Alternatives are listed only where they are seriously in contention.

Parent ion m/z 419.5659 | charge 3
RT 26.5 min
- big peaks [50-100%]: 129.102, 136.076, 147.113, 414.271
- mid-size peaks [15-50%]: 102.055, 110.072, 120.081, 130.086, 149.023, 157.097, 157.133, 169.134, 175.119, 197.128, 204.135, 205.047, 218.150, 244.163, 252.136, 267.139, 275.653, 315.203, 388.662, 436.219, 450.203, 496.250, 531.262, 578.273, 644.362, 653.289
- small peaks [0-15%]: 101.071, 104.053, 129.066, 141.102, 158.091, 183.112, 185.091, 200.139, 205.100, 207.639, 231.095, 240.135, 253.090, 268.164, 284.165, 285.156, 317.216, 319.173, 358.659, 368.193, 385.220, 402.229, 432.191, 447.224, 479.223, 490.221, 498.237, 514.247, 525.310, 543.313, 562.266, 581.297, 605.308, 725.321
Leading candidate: EKQQVTEPVAK
Match probability: 0.99
Other possibilities: none found
PTMs: none
Chemical formula: C54H93N15O19
Theoretical neutral mass: 1255.6772 Da
Protein: Titin (Ttn, A2ASS6)
Taxon: Mus musculus
Observed mass: 1255.676 Da
Stretches of unproven order: E1-V5
Assignments: 147.113 -> y1, 218.150 -> y2, 317.216 -> y3, 414.271 -> y4, 207.639 -> y4^2+, 543.313 -> y5, 644.362 -> y6, 129.102 -> y1-18, 130.086 -> y1-17, 200.139 -> y2-18, 240.135 -> b2-18, 368.193 -> b3-18, 185.091 -> b3-17^2+, 496.250 -> b4-18, 102.055 -> a1, 268.164 -> int(PVA), 385.220 -> int(KQQ), 101.071 -> immonium Q

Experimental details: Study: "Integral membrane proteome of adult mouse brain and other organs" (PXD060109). The sample originates from Mus musculus. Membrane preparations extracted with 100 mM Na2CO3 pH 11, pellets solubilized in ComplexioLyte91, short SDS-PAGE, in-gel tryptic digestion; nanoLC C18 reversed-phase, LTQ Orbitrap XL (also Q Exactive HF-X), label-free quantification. Proteins were digested with trypsin.